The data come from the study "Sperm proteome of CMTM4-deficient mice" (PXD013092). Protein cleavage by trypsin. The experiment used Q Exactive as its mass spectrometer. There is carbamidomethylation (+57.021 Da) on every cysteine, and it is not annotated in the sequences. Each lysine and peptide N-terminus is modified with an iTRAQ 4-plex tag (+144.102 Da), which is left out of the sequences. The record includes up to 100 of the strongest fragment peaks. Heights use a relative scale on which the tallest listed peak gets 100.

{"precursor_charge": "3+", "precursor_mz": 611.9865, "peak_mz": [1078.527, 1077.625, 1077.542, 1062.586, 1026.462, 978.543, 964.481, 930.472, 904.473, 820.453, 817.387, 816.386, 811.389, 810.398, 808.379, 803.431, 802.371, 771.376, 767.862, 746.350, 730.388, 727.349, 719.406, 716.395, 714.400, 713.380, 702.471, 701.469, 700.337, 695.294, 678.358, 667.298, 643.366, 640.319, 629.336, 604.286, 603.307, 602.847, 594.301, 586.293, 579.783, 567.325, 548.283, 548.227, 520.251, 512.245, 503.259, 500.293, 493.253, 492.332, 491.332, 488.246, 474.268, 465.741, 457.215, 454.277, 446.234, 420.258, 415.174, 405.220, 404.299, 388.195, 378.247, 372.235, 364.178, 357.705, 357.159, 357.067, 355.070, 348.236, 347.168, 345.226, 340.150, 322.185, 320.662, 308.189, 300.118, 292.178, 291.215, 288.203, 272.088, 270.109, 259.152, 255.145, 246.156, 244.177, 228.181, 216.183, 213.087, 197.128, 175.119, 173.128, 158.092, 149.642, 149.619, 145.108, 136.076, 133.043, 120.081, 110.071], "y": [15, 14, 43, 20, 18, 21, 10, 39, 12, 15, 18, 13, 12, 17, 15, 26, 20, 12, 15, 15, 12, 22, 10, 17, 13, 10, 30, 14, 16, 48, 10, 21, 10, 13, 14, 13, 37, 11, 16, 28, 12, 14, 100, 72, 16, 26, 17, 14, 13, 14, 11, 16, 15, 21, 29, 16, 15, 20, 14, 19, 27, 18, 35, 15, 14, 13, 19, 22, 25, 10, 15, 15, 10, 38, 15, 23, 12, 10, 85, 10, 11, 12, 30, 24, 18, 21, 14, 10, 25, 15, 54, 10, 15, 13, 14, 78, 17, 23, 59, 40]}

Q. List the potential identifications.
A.
* RDVQATDTSIEELGR (confidence 98%)

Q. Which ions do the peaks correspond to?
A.
| m/z | ion |
|---|---|
| 145.108 | intact tag |
| 158.092 | y1-NH3 |
| 175.119 | y1 |
| 322.185 | b4^2+ |
| 345.226 | y3 |
| 357.705 | b5^2+ |
| 465.741 | b7^2+ |
| 474.268 | y4 |
| 603.307 | y5 |
| 643.366 | b4 |
| 714.400 | b5 |
| 716.395 | y6 |
| 803.431 | y7 |
| 904.473 | y8 |
| 930.472 | b7 |

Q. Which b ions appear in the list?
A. b4, b5 and b7.